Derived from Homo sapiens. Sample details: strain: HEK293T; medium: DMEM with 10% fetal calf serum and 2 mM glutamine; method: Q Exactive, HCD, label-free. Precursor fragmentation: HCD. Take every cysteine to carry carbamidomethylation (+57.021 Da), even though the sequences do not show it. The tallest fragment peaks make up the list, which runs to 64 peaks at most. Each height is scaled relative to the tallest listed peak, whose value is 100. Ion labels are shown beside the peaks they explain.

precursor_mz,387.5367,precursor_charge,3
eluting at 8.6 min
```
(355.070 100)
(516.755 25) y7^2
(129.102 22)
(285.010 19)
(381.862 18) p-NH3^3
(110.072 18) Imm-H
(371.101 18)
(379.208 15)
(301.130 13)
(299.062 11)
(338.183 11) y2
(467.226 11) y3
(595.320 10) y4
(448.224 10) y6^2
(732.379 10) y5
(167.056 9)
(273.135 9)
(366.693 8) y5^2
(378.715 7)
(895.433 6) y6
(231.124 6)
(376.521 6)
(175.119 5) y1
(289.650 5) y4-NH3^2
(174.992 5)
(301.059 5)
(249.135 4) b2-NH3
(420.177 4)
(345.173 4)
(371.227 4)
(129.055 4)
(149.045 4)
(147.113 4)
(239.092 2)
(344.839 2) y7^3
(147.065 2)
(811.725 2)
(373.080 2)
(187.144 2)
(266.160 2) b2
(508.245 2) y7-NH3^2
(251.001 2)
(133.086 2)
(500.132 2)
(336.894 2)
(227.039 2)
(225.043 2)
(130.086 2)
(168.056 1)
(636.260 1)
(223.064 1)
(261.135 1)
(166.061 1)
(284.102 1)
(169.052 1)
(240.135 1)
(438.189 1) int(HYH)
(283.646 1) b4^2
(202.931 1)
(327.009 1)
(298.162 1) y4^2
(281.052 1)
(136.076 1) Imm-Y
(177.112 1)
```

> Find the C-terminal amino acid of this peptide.
R (arginine).

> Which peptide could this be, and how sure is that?
KHYHKEYR
Confidence: high
Alternatives: none close